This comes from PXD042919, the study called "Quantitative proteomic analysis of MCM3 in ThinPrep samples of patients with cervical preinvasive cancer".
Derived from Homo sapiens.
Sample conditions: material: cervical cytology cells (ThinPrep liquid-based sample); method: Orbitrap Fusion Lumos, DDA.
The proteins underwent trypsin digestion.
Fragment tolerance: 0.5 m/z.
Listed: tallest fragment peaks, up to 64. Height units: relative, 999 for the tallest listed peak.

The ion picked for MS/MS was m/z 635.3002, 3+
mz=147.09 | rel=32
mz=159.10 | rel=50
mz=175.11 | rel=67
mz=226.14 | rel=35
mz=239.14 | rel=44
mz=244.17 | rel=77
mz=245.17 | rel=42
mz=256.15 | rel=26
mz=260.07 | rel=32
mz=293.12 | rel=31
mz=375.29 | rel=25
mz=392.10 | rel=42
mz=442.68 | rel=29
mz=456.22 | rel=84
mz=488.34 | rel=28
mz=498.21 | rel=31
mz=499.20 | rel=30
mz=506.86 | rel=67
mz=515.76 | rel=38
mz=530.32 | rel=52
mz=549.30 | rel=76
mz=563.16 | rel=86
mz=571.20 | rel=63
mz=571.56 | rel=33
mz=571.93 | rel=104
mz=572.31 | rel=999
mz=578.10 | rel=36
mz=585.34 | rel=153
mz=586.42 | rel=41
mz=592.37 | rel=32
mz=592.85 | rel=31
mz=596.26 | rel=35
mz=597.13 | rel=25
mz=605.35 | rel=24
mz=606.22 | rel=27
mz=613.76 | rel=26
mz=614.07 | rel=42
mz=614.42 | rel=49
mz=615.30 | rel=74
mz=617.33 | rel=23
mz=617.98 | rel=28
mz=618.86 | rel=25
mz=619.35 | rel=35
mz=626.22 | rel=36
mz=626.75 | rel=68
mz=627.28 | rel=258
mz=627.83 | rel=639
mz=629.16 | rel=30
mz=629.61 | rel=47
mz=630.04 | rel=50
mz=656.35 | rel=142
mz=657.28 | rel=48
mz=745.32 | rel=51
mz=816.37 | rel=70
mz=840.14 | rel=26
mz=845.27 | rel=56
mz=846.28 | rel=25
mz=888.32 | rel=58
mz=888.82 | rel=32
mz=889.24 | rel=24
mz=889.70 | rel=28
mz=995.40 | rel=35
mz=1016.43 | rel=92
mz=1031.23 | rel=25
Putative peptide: KPEC[Carbamidomethyl]QSDWQC[Carbamidomethyl]PGKKR
Conf.: 99%
Formula: C79H126N26O25S2; Explained intensity: 14%; Cleavages seen: 8 of 14; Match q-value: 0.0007; From protein: Antileukoproteinase (SLPI, P03973); Species: Homo sapiens; Neutral mass: 1902.879 Da
Fragment matches:
y1 +R	175.11
y4 +GKK	488.34
y5 +P	585.34
y6 +C[Carbamidomethyl]	745.32
y8^2+ +WQ	530.32
y14^2+	888.32
b2 +KP	226.14
b7	845.27
b8 +W	1031.23
b5-NH3	626.22
imm. W	159.10
y5 13C	586.42
b7 13C	846.28